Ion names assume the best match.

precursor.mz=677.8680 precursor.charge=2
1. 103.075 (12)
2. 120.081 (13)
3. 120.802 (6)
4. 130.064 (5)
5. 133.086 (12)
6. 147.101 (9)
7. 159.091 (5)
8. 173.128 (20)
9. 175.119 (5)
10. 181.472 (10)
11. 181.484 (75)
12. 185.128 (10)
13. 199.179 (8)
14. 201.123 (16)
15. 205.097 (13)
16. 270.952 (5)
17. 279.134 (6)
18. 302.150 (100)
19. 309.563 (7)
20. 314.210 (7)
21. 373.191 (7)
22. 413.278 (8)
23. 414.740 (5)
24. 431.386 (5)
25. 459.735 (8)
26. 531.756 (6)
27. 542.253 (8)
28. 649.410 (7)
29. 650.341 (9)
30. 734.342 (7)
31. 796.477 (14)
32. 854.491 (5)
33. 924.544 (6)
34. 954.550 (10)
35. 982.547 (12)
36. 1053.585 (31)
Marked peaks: y1 +W 205.097, y2 +P 302.150, y3 +A 373.191, b2 +SL 201.123, b3 +L 314.210, b4 +V 413.278, b6 +VH 649.410, b7 +F 796.477, b8 +W 982.547, b9 +A 1053.585, a2 173.128, HFWA internal 542.253, F immonium 120.081, W immonium 159.091
Proposed sequence: SLLVVHFWAPW
Est. probability: 99%
Runners-up: none
Precursor mass error: -1.4 ppm; Protein match: Glutaredoxin-3 (GLRX3, O76003); Location: 32-42; Organism: Homo sapiens; Neutral mass: 1353.721 Da; Termini: one end was not made by the enzyme

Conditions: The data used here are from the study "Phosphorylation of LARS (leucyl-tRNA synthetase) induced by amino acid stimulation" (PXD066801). Source organism: Homo sapiens. Experimental condition: strain: HEK293T; material: cells; genotype: overexpression of FLAG-tagged LARS; extract: anti-FLAG affinity purification, in-gel digest of LARS band. Cleaved with trypsin. Spectrometer: Orbitrap Eclipse.